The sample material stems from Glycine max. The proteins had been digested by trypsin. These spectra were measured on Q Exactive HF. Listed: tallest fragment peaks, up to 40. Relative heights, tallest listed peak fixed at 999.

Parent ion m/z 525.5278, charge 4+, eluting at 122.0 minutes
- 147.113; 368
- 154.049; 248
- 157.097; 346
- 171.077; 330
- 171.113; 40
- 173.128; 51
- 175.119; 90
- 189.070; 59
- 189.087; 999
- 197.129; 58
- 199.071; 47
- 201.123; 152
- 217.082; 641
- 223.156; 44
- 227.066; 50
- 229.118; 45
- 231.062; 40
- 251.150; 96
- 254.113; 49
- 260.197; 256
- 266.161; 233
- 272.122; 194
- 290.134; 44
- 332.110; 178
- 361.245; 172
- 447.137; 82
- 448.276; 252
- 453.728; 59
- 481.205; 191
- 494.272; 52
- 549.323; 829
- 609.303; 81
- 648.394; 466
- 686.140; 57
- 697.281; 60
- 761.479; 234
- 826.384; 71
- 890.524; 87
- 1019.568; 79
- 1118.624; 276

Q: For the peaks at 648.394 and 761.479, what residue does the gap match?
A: The observed gap, 113.085, agrees with the residue mass of leucine or isoleucine (L/I), 113.084.

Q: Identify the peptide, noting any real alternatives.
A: GVSEDDIHKVEELVTSTLK
Chance of being right: 99%

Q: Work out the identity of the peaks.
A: 147.11 y1, 157.10 b2, 171.08 int(TS-H2O), 173.13 int(VT-CO), 189.09 int(TS), 199.07 int(SE-H2O), 201.12 int(VT), 217.08 int(SE), 223.16 int(IH-CO), 229.12 int(DI), 231.06 int(DD), 251.15 int(IH), 260.20 y2, 266.16 y5-H2O^2, 272.12 int(TST-H2O), 290.13 int(TST), 332.11 int(SED), 361.25 y3, 447.14 int(SEDD), 448.28 y4, 481.21 int(DDIH), 494.27 int(DIHK), 549.32 y5, 648.39 y6, 761.48 y7, 890.52 y8, 1019.57 y9, 1118.62 y10

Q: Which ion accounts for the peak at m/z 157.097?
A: m/z 157.097 = b2; the first 2 residues (GV), charge 1+.